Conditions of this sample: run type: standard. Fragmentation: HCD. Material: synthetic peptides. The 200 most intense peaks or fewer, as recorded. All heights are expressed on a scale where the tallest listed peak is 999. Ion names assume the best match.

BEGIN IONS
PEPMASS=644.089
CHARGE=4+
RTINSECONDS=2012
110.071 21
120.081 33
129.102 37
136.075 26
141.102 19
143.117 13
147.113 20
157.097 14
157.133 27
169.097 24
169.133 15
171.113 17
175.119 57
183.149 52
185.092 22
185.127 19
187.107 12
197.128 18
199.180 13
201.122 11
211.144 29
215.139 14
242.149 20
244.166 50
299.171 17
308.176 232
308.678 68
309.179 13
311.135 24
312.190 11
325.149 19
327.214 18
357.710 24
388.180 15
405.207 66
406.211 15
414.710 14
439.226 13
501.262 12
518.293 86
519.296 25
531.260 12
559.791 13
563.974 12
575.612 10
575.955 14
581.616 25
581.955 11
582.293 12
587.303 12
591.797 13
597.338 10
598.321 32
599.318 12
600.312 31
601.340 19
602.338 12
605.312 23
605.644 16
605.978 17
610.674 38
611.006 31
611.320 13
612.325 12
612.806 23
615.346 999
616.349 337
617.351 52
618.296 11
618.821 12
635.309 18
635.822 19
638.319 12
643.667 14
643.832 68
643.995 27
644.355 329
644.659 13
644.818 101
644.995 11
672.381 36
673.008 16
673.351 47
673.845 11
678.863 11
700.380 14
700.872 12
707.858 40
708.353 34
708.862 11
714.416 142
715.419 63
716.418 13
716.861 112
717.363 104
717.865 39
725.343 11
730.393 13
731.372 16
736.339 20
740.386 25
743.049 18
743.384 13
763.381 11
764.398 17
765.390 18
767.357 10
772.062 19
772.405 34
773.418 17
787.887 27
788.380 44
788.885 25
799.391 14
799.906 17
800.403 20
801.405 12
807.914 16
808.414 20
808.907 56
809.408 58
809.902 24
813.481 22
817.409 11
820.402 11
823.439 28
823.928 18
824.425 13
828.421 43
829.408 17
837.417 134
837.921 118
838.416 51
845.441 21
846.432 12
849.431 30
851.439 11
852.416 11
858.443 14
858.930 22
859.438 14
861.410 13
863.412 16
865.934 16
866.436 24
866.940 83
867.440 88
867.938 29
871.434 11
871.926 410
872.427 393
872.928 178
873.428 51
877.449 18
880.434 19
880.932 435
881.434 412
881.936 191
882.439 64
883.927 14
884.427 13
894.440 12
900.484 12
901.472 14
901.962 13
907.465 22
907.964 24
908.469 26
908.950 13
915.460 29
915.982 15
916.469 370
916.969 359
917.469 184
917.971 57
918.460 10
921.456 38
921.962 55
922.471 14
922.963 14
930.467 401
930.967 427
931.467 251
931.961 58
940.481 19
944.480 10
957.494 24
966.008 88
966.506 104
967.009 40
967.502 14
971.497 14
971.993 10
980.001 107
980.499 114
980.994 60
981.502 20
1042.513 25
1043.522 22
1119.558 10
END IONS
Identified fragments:
mz,ion
120.08,immonium F
143.12,a2
157.10,internal SP-28
169.10,internal SV-18
169.13,internal VP-28
171.11,b2
175.12,y1
183.15,internal PL-28
185.09,internal SP
187.11,internal SV
197.13,internal VP
211.14,internal PL
215.14,internal LT
299.17,y5-18^2
308.18,y5^2
308.68,y5^2 isotope
309.18,y5^2 2nd isotope
312.19,internal PLT
327.21,b3
357.71,y6^2
388.18,y3-17
405.21,y3
406.21,y3 isotope
414.71,b8^2
501.26,y4-17
518.29,y4
519.30,y4 isotope
597.34,y5-18
598.32,y5-17
615.35,y5
616.35,y5 isotope
617.35,y5 2nd isotope
673.35,b12^2
707.86,b13-18^2
708.35,b13-18^2 isotope
714.42,y6
715.42,y6 isotope
716.42,y6 2nd isotope
716.86,b13^2
717.36,b13^2 isotope
717.87,b13^2 2nd isotope
765.39,b14^2
799.91,b15-18^2
800.40,b23^3
808.91,b15^2
809.41,b15^2 isotope
809.90,b15^2 2nd isotope
813.48,y7
823.93,y15^2
824.43,y15^2 isotope
828.42,b8
837.42,b16^2
837.92,b16^2 isotope
838.42,b16^2 2nd isotope
858.44,p^3
871.93,b17-18^2
872.43,b17-18^2 isotope
872.93,b17-18^2 2nd isotope
873.43,b17-18^2 3rd isotope
880.93,b17^2
881.43,b17^2 isotope
881.94,b17^2 2nd isotope
882.44,b17^2 3rd isotope
921.46,b18-18^2
921.96,b18-17^2
922.47,b18-17^2 isotope
930.47,b18^2
930.97,b18^2 isotope
931.47,b18^2 2nd isotope
931.96,b18^2 3rd isotope
971.50,b19-17^2
971.99,b19-17^2 isotope
980.00,b19^2
980.50,b19^2 isotope
980.99,b19^2 2nd isotope
981.50,b19^2 3rd isotope
1042.51,b10
1043.52,b10 isotope
Peptide call: VARPTSSEVDRFSPSGSVVPLTER
P(correct): 99%
Next best: none in contention
Molecular formula: C110H181N33O38; Share of listed intensity explained: 66%; Residues whose order the peaks leave open: V1-A2, P4-E8, R11-F12, T22-E23